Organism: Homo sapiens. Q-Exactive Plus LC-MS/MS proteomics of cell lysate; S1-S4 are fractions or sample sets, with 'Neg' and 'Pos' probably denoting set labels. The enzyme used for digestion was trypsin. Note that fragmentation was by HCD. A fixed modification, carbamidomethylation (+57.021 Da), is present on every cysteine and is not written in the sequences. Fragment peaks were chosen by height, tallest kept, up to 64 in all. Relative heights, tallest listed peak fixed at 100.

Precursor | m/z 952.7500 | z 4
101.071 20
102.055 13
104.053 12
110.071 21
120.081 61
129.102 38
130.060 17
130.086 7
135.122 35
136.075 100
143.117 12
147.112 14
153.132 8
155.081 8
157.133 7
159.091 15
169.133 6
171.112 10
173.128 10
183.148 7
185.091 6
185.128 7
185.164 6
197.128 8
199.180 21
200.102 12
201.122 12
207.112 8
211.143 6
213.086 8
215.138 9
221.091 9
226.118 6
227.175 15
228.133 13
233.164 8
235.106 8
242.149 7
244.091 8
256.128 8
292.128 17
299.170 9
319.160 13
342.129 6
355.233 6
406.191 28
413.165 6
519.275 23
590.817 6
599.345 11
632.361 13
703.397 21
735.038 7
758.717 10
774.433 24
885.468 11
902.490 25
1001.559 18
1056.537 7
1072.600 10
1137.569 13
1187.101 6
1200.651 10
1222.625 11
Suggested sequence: LLQDFFNGKELNKSINPDEAVAYGAAVQAAILSGDK with an M+1 precursor
Estimated confidence: 0.90
Molecular formula: C170H268N44O55
Intensity explained: 78%
Protein match: Heat shock cognate 71 kDa protein (HSPA8, P11142)
Location: 349-384
Order not shown by the fragments: D4-E19, G24-A25, G34-D35
Labelled peaks:
m/z 147.11: y1
m/z 319.16: y3
m/z 406.19: y4
m/z 519.28: y5
m/z 632.36: y6
m/z 703.40: y7
m/z 774.43: y8
m/z 902.49: y9
m/z 1001.56: y10
m/z 1072.60: y11
m/z 1200.65: y13
m/z 227.18: b2
m/z 355.23: b3
m/z 735.04: b19(3+)
m/z 1137.57: b20(2+)
m/z 758.72: b20(3+)
m/z 1187.10: b21(2+)
m/z 1222.63: b22(2+)
m/z 129.10: y1-H2O
m/z 130.09: y1-NH3
m/z 885.47: y9-NH3
m/z 199.18: a2
m/z 143.12: internal AV-CO
m/z 157.13: internal AI-CO
m/z 171.11: internal AV
m/z 173.13: internal SI-CO
m/z 185.09: internal PD-CO
m/z 185.13: internal AI
m/z 200.10: internal QA
m/z 201.12: internal SI
m/z 207.11: internal AY-CO
m/z 213.09: internal PD
m/z 221.09: internal YG
m/z 228.13: internal LN
m/z 235.11: internal AY
m/z 242.15: internal LQ
m/z 244.09: internal QD
m/z 292.13: internal AYG
m/z 299.17: internal AVQ
m/z 342.13: internal PDE
m/z 413.17: internal PDEA
m/z 101.07: immonium Q
m/z 102.06: immonium E
m/z 120.08: immonium F
m/z 136.08: immonium Y